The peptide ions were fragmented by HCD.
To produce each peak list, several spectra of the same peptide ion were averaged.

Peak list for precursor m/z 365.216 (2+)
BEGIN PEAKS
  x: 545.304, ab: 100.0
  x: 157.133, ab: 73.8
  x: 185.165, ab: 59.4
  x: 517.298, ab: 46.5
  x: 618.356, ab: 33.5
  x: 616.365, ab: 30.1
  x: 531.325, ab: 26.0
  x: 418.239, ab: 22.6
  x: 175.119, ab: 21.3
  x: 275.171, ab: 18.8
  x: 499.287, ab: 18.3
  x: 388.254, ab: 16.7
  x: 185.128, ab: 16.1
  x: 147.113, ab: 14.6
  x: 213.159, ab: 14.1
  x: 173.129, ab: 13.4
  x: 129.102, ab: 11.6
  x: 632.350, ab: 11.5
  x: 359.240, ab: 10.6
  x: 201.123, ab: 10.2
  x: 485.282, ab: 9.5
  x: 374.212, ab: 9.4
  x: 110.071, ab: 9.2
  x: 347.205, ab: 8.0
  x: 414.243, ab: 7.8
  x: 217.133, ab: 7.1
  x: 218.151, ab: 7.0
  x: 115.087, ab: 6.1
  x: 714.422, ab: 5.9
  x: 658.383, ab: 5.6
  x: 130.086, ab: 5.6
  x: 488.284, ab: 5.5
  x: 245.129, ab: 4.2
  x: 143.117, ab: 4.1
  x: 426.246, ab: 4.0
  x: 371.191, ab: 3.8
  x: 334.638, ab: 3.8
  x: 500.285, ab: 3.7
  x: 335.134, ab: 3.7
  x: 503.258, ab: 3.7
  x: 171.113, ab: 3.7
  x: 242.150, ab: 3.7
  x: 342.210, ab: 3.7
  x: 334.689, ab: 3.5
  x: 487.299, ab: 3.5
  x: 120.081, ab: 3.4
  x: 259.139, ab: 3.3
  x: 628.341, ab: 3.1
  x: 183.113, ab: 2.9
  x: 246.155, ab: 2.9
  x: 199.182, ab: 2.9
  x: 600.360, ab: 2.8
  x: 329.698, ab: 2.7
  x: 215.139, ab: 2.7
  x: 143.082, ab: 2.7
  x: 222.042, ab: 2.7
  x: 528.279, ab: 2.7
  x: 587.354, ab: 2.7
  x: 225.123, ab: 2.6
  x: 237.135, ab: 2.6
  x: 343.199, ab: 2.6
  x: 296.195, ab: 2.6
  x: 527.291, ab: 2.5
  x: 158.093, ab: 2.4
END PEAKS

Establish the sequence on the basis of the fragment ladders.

The precursor m/z of 365.216 at charge 2+ translates to a neutral mass of 728.417 Da.

The y series is read from the C-terminus and starts from water plus a proton (19.018):
y1 175.119: +156.101 = R
y2 246.155: +71.036 = A
y3 359.240: +113.085 = L/I
y4 488.284: +129.044 = E
y5 545.304: +57.020 = G
y6 658.383: +113.079 = L/I
Taking the last y ion from MH+ leaves 71.04 = A

b ladder from the N-terminus, baseline proton = 1.007:
b2 185.128: +184.121 = a gap that may be A + L/I (this step gives no order)
b3 242.150: +57.022 = G
b4 371.191: +129.041 = E
(MH+ - H2O) less the final b ion: 340.22 = an unresolved gap

Peptide match ALGELAR; calc. mass 728.418 Da. These steps cannot tell L from I.

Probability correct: 99%
Ions assigned: {"y5": 545.304, "a2": 157.133, "y1": 175.119, "b2": 185.128, "y3": 359.240, "y6": 658.383, "y4": 488.284, "b4": 371.191, "b3": 242.150, "y3-NH3": 342.210, "y2": 246.155, "y6++": 329.698, "y5-NH3": 528.279, "a4": 343.199, "y5-H2O": 527.291, "y1-NH3": 158.093}